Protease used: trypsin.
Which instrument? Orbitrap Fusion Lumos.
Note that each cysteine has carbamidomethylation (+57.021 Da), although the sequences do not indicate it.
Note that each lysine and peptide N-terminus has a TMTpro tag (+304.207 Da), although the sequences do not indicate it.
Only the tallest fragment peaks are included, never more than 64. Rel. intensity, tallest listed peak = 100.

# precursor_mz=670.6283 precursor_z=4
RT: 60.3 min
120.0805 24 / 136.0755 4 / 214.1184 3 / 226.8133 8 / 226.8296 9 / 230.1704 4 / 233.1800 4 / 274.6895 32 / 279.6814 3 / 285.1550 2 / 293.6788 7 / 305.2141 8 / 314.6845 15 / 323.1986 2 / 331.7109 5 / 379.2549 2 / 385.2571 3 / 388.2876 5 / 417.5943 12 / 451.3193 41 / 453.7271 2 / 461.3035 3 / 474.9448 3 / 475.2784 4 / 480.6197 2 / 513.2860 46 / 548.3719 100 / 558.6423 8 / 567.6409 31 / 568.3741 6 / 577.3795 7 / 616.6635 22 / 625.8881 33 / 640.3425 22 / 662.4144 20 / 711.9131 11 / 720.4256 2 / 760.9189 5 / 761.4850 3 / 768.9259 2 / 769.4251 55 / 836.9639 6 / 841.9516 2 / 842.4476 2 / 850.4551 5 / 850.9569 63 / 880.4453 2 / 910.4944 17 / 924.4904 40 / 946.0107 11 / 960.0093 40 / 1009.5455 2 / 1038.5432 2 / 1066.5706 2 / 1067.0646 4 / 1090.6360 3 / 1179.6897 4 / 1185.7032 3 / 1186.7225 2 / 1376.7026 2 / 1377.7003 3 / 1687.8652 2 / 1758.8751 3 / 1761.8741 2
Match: KRLEN[+0.9840]GDDYFAVNPK
Reliability: high, 99%
Modifications: deamidation on N5; Molecular formula: C102[13C]21H194N24[15N]6O35; Monoisotopic mass: 2678.4850 Da; Mass error: -0.3 ppm; Intensity explained: 82%; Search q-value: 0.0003
Marked peaks: 120.0805 is Imm-F | 136.0755 is Imm-Y | 214.1184 is VN internal | 274.6895 is y2(2+) | 285.1550 is AVN internal | 305.2141 is intact tag | 323.1986 is y3-NH3(2+) | 331.7109 is y3(2+) | 379.2549 is b4(3+) | 417.5943 is b5(3+) | 451.3193 is y1 | 474.9448 is b7(3+) | 475.2784 is b7(3+) M+1 | 513.2860 is b8(3+) | 548.3719 is y2 | 567.6409 is b9(3+) | 568.3741 is b4(2+) | 616.6635 is b10(3+) | 625.8881 is b5(2+) | 640.3425 is b11(3+) | 662.4144 is y3 | 711.9131 is b7(2+) | 760.9189 is b8-NH3(2+) | 761.4850 is y4 | 769.4251 is b8(2+) | 841.9516 is b9-H2O(2+) | 842.4476 is b9-NH3(2+) | 850.9569 is b9(2+) | 924.4904 is b10(2+) | 960.0093 is b11(2+) | 1009.5455 is b12(2+) | 1066.5706 is b13(2+) | 1067.0646 is b13(2+) M+1